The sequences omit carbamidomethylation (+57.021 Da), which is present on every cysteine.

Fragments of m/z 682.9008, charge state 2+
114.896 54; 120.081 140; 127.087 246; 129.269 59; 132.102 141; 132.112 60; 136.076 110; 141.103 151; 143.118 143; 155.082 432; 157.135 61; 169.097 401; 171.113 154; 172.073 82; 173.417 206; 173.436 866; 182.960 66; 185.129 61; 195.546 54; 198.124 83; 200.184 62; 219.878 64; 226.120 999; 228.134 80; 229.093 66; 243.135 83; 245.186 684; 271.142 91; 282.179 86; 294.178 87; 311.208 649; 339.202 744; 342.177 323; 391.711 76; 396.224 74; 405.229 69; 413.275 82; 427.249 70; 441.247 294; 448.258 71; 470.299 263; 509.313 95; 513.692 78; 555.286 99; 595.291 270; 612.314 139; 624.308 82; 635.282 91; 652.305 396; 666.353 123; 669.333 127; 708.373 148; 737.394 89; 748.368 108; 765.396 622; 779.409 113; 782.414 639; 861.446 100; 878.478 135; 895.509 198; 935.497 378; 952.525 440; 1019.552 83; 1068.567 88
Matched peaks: 132.102 y1, 143.118 a2, 171.113 b2, 226.120 internal-GPA, 228.134 b3, 245.186 y2, 271.142 internal-VGN, 282.179 internal-PAL, 339.202 internal-IGPA, 342.177 b4, 413.275 y4, 441.247 b5, 470.299 y5, 555.286 b6, 652.305 b7-NH3, 669.333 b7, 765.396 b8-NH3, 782.414 b8, 878.478 b9-NH3, 895.509 b9, 935.497 b10-NH3, 952.525 b10
Likeliest peptide: AVGNVNNIIGPALI [very high]
Elemental formula: C61H105N17O18 | Explained intensity: 54% | Measured neutral mass: 1363.787 Da | Peptide ends: one end was not made by the enzyme

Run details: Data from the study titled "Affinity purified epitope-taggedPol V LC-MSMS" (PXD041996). The sample comes from Arabidopsis thaliana. Sample details: strain: T87 cell line; material: cultured cells; genotype: stably expressing 3xFLAG-10xHis-NRPE1 and GFP; extract: anti-FLAG affinity purified Pol V complex; medium: JPL3 medium. The protease here was trypsin. The measurements used Q Exactive as the mass spectrometer and HCD for fragmentation.